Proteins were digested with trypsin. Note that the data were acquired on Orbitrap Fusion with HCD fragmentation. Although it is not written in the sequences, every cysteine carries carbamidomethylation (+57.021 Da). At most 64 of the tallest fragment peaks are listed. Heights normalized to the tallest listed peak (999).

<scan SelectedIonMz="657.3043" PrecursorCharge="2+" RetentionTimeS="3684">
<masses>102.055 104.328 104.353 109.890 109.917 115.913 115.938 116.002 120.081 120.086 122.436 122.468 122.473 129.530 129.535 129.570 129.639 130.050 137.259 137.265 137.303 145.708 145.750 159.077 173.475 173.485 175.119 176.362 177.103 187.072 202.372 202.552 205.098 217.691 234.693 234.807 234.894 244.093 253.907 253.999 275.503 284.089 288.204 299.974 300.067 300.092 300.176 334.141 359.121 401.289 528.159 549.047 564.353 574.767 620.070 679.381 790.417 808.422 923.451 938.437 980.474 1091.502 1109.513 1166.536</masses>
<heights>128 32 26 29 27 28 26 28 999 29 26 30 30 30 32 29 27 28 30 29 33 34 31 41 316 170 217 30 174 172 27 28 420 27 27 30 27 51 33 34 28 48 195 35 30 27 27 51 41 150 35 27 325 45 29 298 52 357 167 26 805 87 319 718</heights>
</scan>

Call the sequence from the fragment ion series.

Neutral precursor mass: 1312.594 Da, from m/z 657.3043 at charge 2+.

y ladder (C-terminus first), start = water + proton (19.018):
y1 175.119: +156.101 = R
y2 288.204: +113.085 = L/I
y3 401.289: +113.085 = L/I
y4 564.353: +163.064 = Y
y5 679.381: +115.028 = D
y6 808.422: +129.041 = E
y7 923.451: +115.029 = D
y8 980.474: +57.023 = G
y9 1109.513: +129.039 = E
y10 1166.536: +57.023 = G
From: last y ion; to: whole peptide (MH+); difference: 147.07 = F

b ions read from the N-terminal end; the starting point is a proton (1.007):
b2 205.098: +204.091 = tentatively F + G, order unknown
b3 334.141: +129.043 = E

Matched to FGEGDEDYLIR, 1312.594 Da calc. The ladders do not distinguish L from I.

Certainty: very high
Matched peaks:
175.119 → y1+
288.204 → y2+
401.289 → y3+
564.353 → y4+
679.381 → y5+
808.422 → y6+
923.451 → y7+
980.474 → y8+
1109.513 → y9+
1166.536 → y10+
205.098 → b2+
334.141 → b3+
790.417 → y6-H2O+
1091.502 → y9-H2O+
574.767 → y10-H2O++
177.103 → a2+
159.077 → internal GE-CO
187.072 → internal GE
244.093 → internal GEG
359.121 → internal GEGD
102.055 → imm. E
120.081 → imm. F